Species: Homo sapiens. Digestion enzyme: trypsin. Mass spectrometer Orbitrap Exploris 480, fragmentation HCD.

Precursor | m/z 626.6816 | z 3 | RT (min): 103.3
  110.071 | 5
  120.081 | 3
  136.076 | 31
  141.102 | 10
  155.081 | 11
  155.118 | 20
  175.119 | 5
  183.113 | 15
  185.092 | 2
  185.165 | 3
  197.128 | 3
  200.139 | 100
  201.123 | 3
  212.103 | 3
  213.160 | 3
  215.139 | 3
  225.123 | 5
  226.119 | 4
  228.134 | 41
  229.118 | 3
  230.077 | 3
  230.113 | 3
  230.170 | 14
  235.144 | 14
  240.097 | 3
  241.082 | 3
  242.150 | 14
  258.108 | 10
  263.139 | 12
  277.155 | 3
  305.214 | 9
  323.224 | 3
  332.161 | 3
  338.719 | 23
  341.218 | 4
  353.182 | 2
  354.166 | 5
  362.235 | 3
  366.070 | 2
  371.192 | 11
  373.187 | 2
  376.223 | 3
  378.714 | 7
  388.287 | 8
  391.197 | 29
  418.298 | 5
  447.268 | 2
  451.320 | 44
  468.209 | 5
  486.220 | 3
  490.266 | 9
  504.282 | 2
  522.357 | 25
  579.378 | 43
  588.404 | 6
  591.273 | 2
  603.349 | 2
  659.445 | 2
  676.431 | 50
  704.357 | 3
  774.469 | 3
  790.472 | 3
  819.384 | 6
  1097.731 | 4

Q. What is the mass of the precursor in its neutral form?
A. A neutral mass of 1877.023 Da follows from (m/z − 1.00728) × 3.

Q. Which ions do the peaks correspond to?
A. 451.320 -> y1 +K(tmtpro); 522.357 -> y2 +A; 579.378 -> y3 +G; 676.431 -> y4 +P; 338.719 -> y4 2+; 790.472 -> y5 +N; 228.134 -> b2 +NI; 391.197 -> b3 +Y; 490.266 -> b4 +V; 603.349 -> b5 +L; 373.187 -> b3-H2O; 200.139 -> a2; 155.081 -> PG internal; 185.165 -> VL-CO internal; 201.123 -> LD-CO internal; 212.103 -> NP internal; 213.160 -> VL internal; 226.119 -> PGA internal; 229.118 -> LD internal; 230.077 -> DN internal; 230.113 -> QE-CO internal; 235.144 -> YV-CO internal; 240.097 -> QE-H2O internal; 242.150 -> LQ internal; 258.108 -> QE internal; 263.139 -> YV internal; 277.155 -> IY internal; 341.218 -> VLQ internal; 353.182 -> LQE-H2O internal; 371.192 -> LQE internal; 376.223 -> IYV internal; 486.220 -> QELD internal; 504.282 -> YVLQ internal; 136.076 -> Imm-Y; 305.214 -> cleaved tag

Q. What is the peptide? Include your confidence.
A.
1) NIYVLQELDNPGAK(tmtpro)	99%

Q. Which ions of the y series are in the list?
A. y1, y2, y3, y4 and y5.

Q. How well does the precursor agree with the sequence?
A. We calculate m/z 626.6812, so the error is +0.6 ppm.